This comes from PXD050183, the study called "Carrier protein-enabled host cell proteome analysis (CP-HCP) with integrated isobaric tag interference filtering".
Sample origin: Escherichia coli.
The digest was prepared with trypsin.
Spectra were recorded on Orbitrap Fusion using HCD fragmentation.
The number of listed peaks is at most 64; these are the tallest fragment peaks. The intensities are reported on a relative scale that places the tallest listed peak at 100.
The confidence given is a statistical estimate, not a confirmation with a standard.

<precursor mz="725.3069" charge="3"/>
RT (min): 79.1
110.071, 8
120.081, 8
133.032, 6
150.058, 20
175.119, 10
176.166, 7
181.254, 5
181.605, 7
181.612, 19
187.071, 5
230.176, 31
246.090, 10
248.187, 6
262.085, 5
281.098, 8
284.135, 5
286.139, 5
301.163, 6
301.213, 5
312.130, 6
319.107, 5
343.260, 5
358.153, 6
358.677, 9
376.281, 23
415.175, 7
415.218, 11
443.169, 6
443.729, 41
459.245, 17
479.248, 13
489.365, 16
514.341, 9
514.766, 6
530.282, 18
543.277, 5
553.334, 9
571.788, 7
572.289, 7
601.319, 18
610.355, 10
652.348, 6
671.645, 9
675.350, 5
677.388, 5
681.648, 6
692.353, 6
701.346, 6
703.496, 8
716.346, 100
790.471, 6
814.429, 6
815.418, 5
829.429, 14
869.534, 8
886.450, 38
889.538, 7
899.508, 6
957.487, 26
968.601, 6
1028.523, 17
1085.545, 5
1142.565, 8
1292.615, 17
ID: (tmt)-NDAADLGAAGGMGGMGGM(ox)GGMM - speculative; (tmt)-NDAADLGAAGGMGGM(ox)GGMGGMM - speculative; (tmt)-NDAADLGAAGGM(ox)GGMGGMGGMM - speculative
Protein's organism: Escherichia coli; Observed mass: 2172.899 Da
Identified fragments (top candidate):
110.071, 8 "unassigned"
120.081, 8 "unassigned"
133.032, 6 "unassigned"
150.058, 20 "y1+"
175.119, 10 "unassigned"
176.166, 7 "unassigned"
181.254, 5 "unassigned"
181.605, 7 "unassigned"
181.612, 19 "unassigned"
187.071, 5 "unassigned"
230.176, 31 "unassigned"
246.090, 10 "int. GGM"
248.187, 6 "unassigned"
262.085, 5 "int. GGM(ox)"
281.098, 8 "y2+"
284.135, 5 "unassigned"
286.139, 5 "int. DLG"
301.163, 6 "unassigned"
301.213, 5 "unassigned"
312.130, 6 "unassigned"
319.107, 5 "int. GGM(ox)G"
343.260, 5 "unassigned"
358.153, 6 "unassigned"
358.677, 9 "unassigned"
376.281, 23 "unassigned"
415.175, 7 "unassigned"
415.218, 11 "unassigned"
443.169, 6 "unassigned"
443.729, 41 "unassigned"
459.245, 17 "b2+"
479.248, 13 "unassigned"
489.365, 16 "unassigned"
514.341, 9 "unassigned"
514.766, 6 "unassigned"
530.282, 18 "b3+"
543.277, 5 "unassigned"
553.334, 9 "unassigned"
571.788, 7 "unassigned"
572.289, 7 "unassigned"
601.319, 18 "b4+"
610.355, 10 "unassigned"
652.348, 6 "unassigned"
671.645, 9 "unassigned"
675.350, 5 "unassigned"
677.388, 5 "unassigned"
681.648, 6 "unassigned"
692.353, 6 "unassigned"
701.346, 6 "unassigned"
703.496, 8 "unassigned"
716.346, 100 "b5+"
790.471, 6 "unassigned"
814.429, 6 "unassigned"
815.418, 5 "unassigned"
829.429, 14 "b6+"
869.534, 8 "unassigned"
886.450, 38 "b7+"
889.538, 7 "unassigned"
899.508, 6 "unassigned"
957.487, 26 "b8+"
968.601, 6 "unassigned"
1028.523, 17 "b9+"
1085.545, 5 "b10+"
1142.565, 8 "b11+"
1292.615, 17 "unassigned"